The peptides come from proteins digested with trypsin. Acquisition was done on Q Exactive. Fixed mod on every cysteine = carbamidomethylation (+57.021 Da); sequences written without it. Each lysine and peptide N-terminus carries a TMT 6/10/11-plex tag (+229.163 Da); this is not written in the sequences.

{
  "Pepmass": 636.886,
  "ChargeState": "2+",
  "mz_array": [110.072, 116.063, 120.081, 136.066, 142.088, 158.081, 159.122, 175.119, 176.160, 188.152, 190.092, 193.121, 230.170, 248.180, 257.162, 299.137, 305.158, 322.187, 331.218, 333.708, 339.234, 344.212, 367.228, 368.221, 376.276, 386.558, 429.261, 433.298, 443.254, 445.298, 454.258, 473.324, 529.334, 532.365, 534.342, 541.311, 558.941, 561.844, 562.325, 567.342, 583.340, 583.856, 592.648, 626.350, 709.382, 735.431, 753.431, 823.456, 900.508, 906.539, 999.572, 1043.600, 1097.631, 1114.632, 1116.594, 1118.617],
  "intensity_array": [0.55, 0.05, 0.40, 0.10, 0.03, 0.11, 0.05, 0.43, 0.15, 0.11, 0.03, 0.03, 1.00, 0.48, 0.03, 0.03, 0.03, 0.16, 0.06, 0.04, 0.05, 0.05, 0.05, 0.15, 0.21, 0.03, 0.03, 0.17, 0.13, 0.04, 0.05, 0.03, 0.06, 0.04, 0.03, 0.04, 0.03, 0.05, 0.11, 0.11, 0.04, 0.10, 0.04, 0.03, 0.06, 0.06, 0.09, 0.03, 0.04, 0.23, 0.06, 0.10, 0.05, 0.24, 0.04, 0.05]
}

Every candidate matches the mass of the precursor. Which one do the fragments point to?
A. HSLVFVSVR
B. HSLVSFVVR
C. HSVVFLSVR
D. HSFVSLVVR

B, that is, HSLVSFVVR. Matched b and y ions by option: 7 for A, 9 for B, 5 for C and 6 for D.

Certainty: confident
Peak annotations: immonium H = 110.072 | immonium F = 120.081 | y1 = 175.119 | whole tag = 230.170 | y2-17 = 257.162 | b4^2 = 333.708 | a1 = 339.234 | b1 = 367.228 | b5-18^2 = 368.221 | b2 = 454.258 | b3 = 567.342 | b5-18 = 735.431 | b5 = 753.431 | b6 = 900.508 | y8 = 906.539 | b7 = 999.572